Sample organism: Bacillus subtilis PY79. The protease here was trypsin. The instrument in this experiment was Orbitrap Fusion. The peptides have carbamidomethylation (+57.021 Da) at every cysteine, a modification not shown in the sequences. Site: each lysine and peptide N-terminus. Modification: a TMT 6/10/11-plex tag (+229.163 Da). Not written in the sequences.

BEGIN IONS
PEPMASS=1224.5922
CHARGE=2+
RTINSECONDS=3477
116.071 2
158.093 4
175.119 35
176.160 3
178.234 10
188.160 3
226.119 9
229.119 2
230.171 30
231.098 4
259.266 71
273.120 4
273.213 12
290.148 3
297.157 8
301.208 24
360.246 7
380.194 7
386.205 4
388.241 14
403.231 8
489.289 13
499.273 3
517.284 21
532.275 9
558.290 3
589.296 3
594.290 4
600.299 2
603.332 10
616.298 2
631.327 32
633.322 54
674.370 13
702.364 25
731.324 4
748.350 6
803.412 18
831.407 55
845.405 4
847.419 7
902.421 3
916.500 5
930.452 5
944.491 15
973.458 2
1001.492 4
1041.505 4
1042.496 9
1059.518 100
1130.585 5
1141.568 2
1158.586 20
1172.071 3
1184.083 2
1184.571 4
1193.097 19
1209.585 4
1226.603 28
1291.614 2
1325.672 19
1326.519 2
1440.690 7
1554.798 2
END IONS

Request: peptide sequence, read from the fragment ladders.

From precursor m/z 1224.5922 and charge 2+, the neutral mass comes to 2447.170 Da.

y series (read from the C-terminus; start 19.018, water plus a proton):
y1 175.119: +156.101 = R
y2 290.148: +115.029 = D
y3 403.231: +113.083 = L/I
y4 532.275: +129.044 = E
y5 633.322: +101.047 = T
y6 748.350: +115.028 = D
y7 847.419: +99.069 = V
From the final y ion to the full peptide (MH+): 1600.76 = a stretch that the mass alone does not identify

b ions: N-terminus first, starting mass one proton (1.007):
b1 301.208: +300.201 = A with the terminal +229.16
b2 388.241: +87.033 = S
b3 517.284: +129.043 = E
b4 631.327: +114.043 = N
b5 702.364: +71.037 = A
b6 831.407: +129.043 = E
b7 944.491: +113.084 = L/I
b8 1059.518: +115.027 = D
b9 1158.586: +99.068 = V

Across the two ladders, b 1158.586 to the complement of y 847.419: 443.18 = a stretch that the mass alone does not identify

These singly charged ions give only part of the sequence: ASENAELDV<gap 443.18>VDTELDR. I and L are not distinguished.

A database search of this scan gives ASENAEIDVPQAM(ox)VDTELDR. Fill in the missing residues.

- PQAM(ox): calculated 443.184, observed 443.18
The whole peptide comes to 2447.169 Da, against 2447.170 measured.

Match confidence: very strong, 99%
Annotation: [(175.119, "y1"), (290.148, "y2"), (403.231, "y3"), (532.275, "y4"), (633.322, "y5"), (748.350, "y6"), (847.419, "y7"), (301.208, "b1"), (388.241, "b2"), (517.284, "b3"), (631.327, "b4"), (702.364, "b5"), (831.407, "b6"), (944.491, "b7"), (1059.518, "b8"), (1158.586, "b9"), (158.093, "y1-NH3"), (273.120, "y2-NH3"), (386.205, "y3-NH3"), (616.298, "y5-NH3"), (731.324, "y6-NH3"), (930.452, "y8-CH4SO"), (1001.492, "y9-CH4SO"), (1226.603, "y11-CH4SO"), (1325.672, "y12-CH4SO"), (499.273, "b3-H2O"), (1041.505, "b8-H2O"), (1042.496, "b8-NH3"), (1141.568, "b9-NH3"), (273.213, "a1"), (360.246, "a2"), (489.289, "a3"), (603.332, "a4"), (674.370, "a5"), (803.412, "a6"), (916.500, "a7"), (1130.585, "a9"), (226.119, "PQ internal"), (229.119, "ID internal"), (231.098, "TE internal"), (297.157, "PQA internal"), (230.171, "tag ion")]